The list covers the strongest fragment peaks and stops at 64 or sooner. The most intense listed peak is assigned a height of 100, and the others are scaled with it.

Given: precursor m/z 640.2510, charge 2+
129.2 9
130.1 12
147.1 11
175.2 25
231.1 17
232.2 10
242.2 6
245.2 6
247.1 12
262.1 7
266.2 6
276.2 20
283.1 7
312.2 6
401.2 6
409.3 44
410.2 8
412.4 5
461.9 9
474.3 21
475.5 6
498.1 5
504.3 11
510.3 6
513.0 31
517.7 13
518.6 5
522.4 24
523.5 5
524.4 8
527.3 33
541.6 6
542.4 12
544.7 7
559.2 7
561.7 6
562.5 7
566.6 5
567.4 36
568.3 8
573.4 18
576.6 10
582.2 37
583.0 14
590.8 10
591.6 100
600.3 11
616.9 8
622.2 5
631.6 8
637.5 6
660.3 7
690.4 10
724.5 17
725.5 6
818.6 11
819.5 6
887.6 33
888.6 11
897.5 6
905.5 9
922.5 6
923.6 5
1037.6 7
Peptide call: GSDS[+79.9663]ESDLPHR (prob. 80%) or GSDSES[+79.9663]DLPHR (prob. 15%)
Positional isomers that this scan does not fully resolve.
Organism: Mus musculus
Neutral mass: 1278.487 Da
Peak annotations (best match):
y1: 175.2
y2: 312.2
y3: 409.3
y4: 522.4
y5: 637.5
y6: 724.5
y8-H3PO4: 922.5
y8-H3PO4++: 461.9
y9-H3PO4: 1037.6
b3-H2O: 242.2
b7-H3PO4: 660.3
y4-H2O or b10-H3PO4++: 504.3
p-H3PO4++: 591.6
y3 iso1: 410.2
y4 iso1: 523.5
y6 iso1: 725.5

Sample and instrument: Species sampled: Mus musculus. Analysis was carried out on Orbitrap Fusion Lumos. MS2 resolution: low (0.5 m/z tolerance).